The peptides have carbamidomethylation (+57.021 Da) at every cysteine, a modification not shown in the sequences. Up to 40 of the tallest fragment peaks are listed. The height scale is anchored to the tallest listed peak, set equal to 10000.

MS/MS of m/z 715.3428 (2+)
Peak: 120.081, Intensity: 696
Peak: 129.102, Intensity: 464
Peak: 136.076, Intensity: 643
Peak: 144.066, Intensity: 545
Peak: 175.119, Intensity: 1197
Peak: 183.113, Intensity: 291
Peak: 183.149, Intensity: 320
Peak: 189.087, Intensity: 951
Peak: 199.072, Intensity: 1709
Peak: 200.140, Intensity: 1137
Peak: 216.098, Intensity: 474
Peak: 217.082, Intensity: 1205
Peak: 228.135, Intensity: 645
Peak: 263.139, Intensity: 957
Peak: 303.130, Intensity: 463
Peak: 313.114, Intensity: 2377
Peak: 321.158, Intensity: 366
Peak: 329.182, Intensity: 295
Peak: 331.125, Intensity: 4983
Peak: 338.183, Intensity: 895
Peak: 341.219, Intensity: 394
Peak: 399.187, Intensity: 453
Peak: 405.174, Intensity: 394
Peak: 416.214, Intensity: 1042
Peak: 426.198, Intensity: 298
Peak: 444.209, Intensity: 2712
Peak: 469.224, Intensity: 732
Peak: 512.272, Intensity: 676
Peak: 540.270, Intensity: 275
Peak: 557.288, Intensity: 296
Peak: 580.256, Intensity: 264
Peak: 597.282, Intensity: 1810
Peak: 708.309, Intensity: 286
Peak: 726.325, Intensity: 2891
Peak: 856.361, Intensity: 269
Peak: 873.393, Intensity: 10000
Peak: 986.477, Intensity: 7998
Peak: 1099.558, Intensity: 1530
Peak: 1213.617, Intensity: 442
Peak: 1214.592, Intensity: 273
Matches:
1. DTNLLFEQMYR | 0.99
PTMs: none
Calculated mass: 1428.6708 Da
Share of listed intensity explained: 92%
Bond coverage: 9 of 10
Observed mass: 1428.671 Da
Fragment ions: 120.081 = F immonium | 136.076 = Y immonium | 175.119 = y(1) | 189.087 = a(2) | 199.072 = b(2)-H2O | 200.140 = NL-CO internal | 216.098 = TN internal | 217.082 = b(2) | 228.135 = NL internal | 303.130 = a(3) | 313.114 = b(3)-H2O | 321.158 = y(2)-NH3 | 329.182 = TNL internal | 331.125 = b(3) | 338.183 = y(2) | 341.219 = NLL internal | 405.174 = FEQ internal | 416.214 = a(4) | 426.198 = b(4)-H2O | 444.209 = b(4) | 469.224 = y(3) | 540.270 = b(5)-NH3 | 557.288 = b(5) | 580.256 = y(4)-NH3 | 597.282 = y(4) | 708.309 = y(5)-H2O | 726.325 = y(5) | 856.361 = y(6)-NH3 | 873.393 = y(6) | 986.477 = y(7) | 1099.558 = y(8)

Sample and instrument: The specimen is from Verticillium dahliae JR2. The sample: strain: JR2; material: mycelium; medium: simulated xylem medium; time: 2 days; extract: GFP pull-down eluate. Protein cleavage by trypsin. MS used: Q Exactive HF. Multiply charged fragments may be listed at their singly charged m/z, since the data were charge-deconvoluted.